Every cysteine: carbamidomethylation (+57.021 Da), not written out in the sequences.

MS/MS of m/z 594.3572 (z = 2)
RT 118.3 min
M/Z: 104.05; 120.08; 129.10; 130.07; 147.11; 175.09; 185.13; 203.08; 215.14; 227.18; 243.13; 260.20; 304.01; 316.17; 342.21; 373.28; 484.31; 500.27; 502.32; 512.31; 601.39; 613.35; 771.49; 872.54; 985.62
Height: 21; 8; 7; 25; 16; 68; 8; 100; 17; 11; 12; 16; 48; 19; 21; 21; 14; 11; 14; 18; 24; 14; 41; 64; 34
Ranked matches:
1. MALTGIVELLK: 99%
Molecular formula: C54H98N12O15S
Backbone bonds with an ion: 8 of 10
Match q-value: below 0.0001
Species: Helicobacter cinaedi
Observed mass: 1186.700 Da
Order not shown by the fragments: M1-A2, G5-I6
Ions assigned:
Imm-M 104.05
y_1-H2O 129.10
y_1 147.11
a_2 175.09
internal AL 185.13
b_2 203.08
internal LT 215.14
internal LL 227.18
internal EL 243.13
y_2 260.20
b_3 316.17
y_3 373.28
y_4-H2O 484.31
y_4 502.32
y_5 601.39
y_7 771.49
y_8 872.54
y_9 985.62

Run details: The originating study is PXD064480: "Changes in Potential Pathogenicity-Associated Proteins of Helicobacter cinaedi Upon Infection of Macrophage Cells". Derived from Helicobacter cinaedi CCUG 18818 = ATCC BAA-847. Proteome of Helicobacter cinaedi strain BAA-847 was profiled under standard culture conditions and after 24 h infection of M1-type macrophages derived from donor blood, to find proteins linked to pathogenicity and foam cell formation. Recorded for this sample: strain: ATCC BAA-847. Peptides were produced with trypsin as the protease. The instrument in this experiment was Q Exactive HF.